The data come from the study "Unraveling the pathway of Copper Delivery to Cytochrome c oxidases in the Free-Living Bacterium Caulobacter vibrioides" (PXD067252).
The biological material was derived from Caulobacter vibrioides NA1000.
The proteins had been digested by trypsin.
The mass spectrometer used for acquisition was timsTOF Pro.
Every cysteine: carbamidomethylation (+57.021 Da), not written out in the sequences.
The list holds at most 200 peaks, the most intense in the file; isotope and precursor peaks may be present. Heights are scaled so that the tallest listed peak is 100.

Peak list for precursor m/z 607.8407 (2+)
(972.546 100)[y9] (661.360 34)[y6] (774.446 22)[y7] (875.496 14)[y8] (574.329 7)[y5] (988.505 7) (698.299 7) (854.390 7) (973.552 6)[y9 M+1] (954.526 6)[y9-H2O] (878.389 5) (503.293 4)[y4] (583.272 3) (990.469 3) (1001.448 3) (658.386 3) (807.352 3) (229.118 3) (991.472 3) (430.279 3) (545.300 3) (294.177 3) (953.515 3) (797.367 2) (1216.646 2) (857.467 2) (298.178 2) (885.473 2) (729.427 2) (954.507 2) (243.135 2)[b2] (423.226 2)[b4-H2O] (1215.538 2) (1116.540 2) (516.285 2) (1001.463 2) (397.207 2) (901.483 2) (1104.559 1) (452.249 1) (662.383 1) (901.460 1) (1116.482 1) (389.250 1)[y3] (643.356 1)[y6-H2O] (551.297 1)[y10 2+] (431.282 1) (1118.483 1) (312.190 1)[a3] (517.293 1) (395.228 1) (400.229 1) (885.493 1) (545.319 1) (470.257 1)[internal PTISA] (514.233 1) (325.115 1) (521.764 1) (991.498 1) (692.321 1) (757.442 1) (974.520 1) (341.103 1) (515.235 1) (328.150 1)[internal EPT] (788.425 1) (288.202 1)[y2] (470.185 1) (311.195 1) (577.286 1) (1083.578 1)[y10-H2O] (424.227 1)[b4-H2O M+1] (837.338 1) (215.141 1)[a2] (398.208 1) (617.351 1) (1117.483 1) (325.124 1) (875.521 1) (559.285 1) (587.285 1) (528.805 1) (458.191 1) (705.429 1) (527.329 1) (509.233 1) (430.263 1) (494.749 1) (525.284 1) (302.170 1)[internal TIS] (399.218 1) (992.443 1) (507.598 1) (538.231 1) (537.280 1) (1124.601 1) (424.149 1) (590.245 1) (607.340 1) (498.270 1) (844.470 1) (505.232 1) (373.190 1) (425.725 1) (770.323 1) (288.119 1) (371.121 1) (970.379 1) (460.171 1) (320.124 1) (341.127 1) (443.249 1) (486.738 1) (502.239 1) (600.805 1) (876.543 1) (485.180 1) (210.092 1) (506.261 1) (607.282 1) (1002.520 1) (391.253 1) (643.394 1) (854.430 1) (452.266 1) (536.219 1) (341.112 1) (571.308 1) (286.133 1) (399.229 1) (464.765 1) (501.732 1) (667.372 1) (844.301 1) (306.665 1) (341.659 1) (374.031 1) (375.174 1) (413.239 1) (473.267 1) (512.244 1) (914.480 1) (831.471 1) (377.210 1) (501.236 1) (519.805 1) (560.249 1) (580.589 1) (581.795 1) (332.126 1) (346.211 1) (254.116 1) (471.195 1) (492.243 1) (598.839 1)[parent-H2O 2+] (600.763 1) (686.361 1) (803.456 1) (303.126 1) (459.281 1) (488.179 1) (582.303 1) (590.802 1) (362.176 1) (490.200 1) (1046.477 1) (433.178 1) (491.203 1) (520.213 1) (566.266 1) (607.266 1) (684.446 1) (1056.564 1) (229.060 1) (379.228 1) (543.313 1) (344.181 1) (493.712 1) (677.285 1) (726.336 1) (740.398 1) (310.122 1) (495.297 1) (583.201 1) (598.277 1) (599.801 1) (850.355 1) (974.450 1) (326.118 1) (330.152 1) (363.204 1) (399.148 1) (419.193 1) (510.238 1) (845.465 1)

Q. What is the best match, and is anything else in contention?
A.
  LEPTISANTLR - 0.99